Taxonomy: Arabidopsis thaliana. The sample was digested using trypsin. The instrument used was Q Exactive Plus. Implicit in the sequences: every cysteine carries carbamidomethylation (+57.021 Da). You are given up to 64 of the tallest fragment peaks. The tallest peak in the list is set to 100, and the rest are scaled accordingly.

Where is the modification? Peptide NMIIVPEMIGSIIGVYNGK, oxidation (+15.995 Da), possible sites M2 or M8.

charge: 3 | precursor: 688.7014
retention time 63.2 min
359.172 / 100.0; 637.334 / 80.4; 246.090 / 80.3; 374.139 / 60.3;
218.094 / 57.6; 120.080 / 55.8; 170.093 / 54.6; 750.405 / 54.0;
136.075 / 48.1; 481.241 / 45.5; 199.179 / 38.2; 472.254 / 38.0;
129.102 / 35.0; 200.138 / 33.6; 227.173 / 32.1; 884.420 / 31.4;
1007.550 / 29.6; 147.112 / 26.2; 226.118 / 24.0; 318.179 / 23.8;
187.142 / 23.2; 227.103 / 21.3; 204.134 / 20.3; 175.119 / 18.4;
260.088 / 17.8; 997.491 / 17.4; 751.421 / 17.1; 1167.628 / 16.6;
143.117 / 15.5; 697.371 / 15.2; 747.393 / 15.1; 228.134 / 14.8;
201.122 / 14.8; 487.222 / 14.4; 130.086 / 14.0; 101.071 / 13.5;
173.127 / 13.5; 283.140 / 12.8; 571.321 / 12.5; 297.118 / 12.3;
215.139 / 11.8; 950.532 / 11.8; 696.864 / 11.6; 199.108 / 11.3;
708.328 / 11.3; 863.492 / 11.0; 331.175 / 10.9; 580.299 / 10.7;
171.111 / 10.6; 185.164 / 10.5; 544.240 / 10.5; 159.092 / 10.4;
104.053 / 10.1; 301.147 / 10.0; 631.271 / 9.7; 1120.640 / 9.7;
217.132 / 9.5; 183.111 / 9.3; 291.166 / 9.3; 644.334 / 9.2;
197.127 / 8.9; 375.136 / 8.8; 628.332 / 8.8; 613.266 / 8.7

The ions b2 at 246.090, b3 at 359.172 and b4 at 472.254 fit M8 and not M2. M8 bears the modification, and the peptide is NMIIVPEM(+15.99)IGSIIGVYNGK.

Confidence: near certain
Peak annotations:
147.112	y1
204.134	y2
318.179	y3
481.241	y4
580.299	y5
637.334	y6
750.405	y7
863.492	y8
950.532	y9
1007.550	y10
1120.640	y11
747.393	y14++
246.090	b2
359.172	b3
472.254	b4
571.321	b5
129.102	y1-H2O
130.086	y1-NH3
301.147	y3-NH3
218.094	a2
331.175	a3
143.117	internal IG-CO
171.111	internal IG
173.127	internal SI-CO
183.111	internal SI-H2O
197.127	internal VP
199.108	internal PE-CO
199.179	internal II-CO
201.122	internal SI
227.103	internal PE
227.173	internal II
374.139	internal PEM(+15.99)
487.222	internal PEM(+15.99)I
544.240	internal PEM(+15.99)IG
631.271	internal PEM(+15.99)IGS
104.053	Imm-M
136.075	Imm-Y